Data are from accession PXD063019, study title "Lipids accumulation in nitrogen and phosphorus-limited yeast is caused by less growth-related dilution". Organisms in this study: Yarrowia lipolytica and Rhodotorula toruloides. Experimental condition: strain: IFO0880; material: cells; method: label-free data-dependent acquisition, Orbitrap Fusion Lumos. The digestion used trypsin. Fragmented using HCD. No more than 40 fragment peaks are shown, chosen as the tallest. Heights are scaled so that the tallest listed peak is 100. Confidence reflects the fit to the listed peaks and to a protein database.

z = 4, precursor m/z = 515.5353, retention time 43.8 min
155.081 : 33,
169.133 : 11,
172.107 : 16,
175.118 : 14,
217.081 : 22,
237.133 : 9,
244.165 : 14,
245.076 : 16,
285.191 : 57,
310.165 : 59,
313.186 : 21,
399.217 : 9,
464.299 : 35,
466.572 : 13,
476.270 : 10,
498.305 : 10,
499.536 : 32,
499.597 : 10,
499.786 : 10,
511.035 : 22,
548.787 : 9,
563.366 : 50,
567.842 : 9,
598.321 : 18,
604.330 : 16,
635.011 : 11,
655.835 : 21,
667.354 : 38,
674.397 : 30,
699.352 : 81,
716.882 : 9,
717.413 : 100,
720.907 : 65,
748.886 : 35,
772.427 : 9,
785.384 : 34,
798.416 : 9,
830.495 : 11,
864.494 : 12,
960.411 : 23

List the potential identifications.
RPPIVVSDVSRPHPM[Oxidation]TVR
Probability: 98%

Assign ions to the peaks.
175.118 is y(1)+ | 237.133 is b(2)-NH3+ | 310.165 is y(5)++ | 399.217 is y(10)+++ | 464.299 is b(4)+ | 466.572 is y(12)+++ | 499.536 is parent-CH4SO++++ | 499.597 is y(13)+++ | 499.786 is parent-CH4SO++++ M+1 | 511.035 is parent-H2O++++ | 548.787 is y(9)++ | 563.366 is b(5)+ | 598.321 is y(10)++ | 635.011 is y(17)+++ | 655.835 is y(11)++ | 667.354 is y(12)-CH4SO++ | 699.352 is y(12)++ | 716.882 is y(13)-CH4SO++ | 720.907 is b(13)++ | 748.886 is y(13)++ | 798.416 is y(14)++ | 864.494 is b(8)+

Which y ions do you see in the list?
y1, y5, y9, y10, y11, y12, y13, y14 and y17.